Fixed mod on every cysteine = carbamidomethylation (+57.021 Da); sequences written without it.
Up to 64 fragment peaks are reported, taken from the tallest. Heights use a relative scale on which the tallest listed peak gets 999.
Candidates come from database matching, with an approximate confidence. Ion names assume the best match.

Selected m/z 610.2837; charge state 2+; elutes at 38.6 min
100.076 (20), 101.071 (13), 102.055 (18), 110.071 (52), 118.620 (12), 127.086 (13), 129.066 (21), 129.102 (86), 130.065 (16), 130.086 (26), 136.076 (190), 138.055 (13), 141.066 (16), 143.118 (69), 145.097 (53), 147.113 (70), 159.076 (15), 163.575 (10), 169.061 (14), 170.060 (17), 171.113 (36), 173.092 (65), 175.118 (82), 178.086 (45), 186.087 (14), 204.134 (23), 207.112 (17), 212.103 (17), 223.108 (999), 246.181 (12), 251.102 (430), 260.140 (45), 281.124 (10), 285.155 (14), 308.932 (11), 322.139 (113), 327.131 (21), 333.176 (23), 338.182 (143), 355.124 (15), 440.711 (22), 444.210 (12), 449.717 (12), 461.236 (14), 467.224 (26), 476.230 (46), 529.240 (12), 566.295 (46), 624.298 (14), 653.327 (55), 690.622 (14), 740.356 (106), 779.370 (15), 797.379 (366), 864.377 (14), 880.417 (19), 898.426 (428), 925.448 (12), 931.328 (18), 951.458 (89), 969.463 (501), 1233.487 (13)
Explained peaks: 223.108 (a2), 969.463 (y9), 251.102 (b2), 898.426 (y8), 797.379 (y7), 136.076 (imm(Y)), 338.182 (y2), 322.139 (b3), 740.356 (y6), 951.458 (y9-H2O), 175.118 (y1), 173.092 (internal AT), 653.327 (y5), 145.097 (internal AT-CO), 566.295 (y4), 476.230 (y9-H2O²⁺), 467.224 (y3), 440.711 (y8-H2O²⁺), 880.417 (y8-H2O), 102.055 (imm(E)), 141.066 (internal TG-H2O), 779.370 (y7-H2O), 159.076 (internal TG), 864.377 (b9-H2O), 449.717 (y8²⁺)
Rank 1: SYATGSSVEYR, 99%
Formula: C52H78N14O20 | Monoisotopic mass: 1218.5517 Da | Precursor mass error: +1.0 ppm | Explained intensity: 82% | Backbone bonds with an ion: 9 of 10 | Protein: Coagulation factor XIII B chain (F13B, P05160) | Observed mass: 1218.553 Da | Residues the ladder does not order: S1-Y2

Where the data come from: Organism(s): Homo sapiens. Conditions of this sample: extract: depleted plasma, basic reversed-phase peptide fraction; fraction: 2. Fragmentation = HCD.